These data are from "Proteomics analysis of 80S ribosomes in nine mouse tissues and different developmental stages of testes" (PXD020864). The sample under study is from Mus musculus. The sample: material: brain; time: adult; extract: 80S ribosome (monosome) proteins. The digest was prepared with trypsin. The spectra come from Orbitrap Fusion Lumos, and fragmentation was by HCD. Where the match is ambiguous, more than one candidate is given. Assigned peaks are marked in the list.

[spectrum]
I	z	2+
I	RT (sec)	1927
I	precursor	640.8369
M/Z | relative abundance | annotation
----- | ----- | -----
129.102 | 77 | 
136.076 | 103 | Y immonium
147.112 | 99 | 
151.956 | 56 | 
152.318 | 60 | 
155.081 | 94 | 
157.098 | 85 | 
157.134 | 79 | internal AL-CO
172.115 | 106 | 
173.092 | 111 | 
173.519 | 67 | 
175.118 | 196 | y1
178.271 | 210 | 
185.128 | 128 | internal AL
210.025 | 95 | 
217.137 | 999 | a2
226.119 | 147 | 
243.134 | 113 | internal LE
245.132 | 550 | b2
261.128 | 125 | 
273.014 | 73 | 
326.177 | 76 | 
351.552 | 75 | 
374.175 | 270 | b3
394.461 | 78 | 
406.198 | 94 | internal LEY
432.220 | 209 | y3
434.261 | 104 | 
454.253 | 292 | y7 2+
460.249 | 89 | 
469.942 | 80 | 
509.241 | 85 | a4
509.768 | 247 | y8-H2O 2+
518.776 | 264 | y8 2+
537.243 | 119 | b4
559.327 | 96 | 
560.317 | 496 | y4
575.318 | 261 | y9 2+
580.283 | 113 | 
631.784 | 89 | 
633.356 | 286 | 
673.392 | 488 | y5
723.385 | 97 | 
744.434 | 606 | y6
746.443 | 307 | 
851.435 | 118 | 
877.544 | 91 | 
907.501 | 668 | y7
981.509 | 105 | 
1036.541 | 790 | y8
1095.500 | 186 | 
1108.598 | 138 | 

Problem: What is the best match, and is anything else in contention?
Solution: MLEYALKQER
Certainty: 99%

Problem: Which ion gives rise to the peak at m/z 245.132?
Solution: That's b2 at m/z 245.132, in other words the first 2 residues (ML), charge 1+.

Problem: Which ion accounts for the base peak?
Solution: The ion a2 accounts for m/z 217.137: the first 2 residues (ML), charge 1+, minus CO.

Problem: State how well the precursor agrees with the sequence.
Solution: Theoretical m/z = 640.8370, thus error = -0.2 ppm.

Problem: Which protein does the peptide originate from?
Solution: Striatin-3 (Strn3, Q9ERG2), residues 120 to 129; it is shared, with other genes numbering 2.